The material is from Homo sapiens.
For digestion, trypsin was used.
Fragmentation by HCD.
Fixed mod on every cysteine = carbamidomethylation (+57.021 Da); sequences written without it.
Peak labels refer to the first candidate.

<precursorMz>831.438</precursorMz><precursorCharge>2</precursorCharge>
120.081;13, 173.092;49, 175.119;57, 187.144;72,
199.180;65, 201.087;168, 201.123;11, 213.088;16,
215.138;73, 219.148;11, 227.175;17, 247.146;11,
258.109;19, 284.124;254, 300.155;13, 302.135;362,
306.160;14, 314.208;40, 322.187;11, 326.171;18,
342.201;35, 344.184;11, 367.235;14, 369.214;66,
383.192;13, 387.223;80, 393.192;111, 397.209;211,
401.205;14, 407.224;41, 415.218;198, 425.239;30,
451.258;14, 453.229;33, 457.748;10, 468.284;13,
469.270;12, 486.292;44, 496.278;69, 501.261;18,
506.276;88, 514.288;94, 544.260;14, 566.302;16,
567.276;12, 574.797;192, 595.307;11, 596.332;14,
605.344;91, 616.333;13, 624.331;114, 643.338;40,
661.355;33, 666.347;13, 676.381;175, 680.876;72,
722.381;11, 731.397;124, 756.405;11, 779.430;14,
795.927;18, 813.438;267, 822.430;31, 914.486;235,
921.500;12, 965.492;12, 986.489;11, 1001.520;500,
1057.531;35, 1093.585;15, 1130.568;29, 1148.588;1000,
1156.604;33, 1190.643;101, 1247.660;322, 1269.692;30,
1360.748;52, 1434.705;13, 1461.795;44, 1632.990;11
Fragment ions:
- y1 +R, 175.12
- y2 +M, 306.16
- y3 +S, 393.19
- y4 +I, 506.28
- y5 +V, 605.34
- y6 +A, 676.38
- y7 +H, 813.44
- y7^2+, 407.22
- y8 +T, 914.49
- y8^2+, 457.75
- y9 +S, 1001.52
- y9^2+, 501.26
- y10 +F, 1148.59
- y10^2+, 574.80
- y11 +V, 1247.66
- y11^2+, 624.33
- y12 +L, 1360.75
- y12^2+, 680.88
- y13 +T, 1461.80
- y13^2+, 731.40
- b2 +AE, 201.09
- b3 +T, 302.14
- b4 +L, 415.22
- b5 +V, 514.29
- b6 +F, 661.36
- b9 +STH, 986.49
- b10 +A, 1057.53
- b11 +V, 1156.60
- b12 +I, 1269.69
- y10-H2O, 1130.57
- b3-H2O, 284.12
- b4-H2O, 397.21
- b5-H2O, 496.28
- a2, 173.09
- a4, 387.22
- a5, 486.29
- precursor-H2O^2+, 822.43
- TL-CO internal, 187.14
- IS internal, 201.12
- TL internal, 215.14
- VF-CO internal, 219.15
- VF internal, 247.15
- TLV internal, 314.21
- ETL-H2O internal, 326.17
- ETL internal, 344.18
- immonium F, 120.08
Likeliest peptide: AETLVFSTHAVISMR [99%]
Modified residues: none | Elemental formula: C73H120N20O22S | Bond coverage: 13 of 14 | From protein: G protein-activated inward rectifier potassium channel 2 (KCNJ6, P48051) | Protein positions: 200-214 | Measured neutral mass: 1660.861 Da | Residues the ladder does not order: A1-E2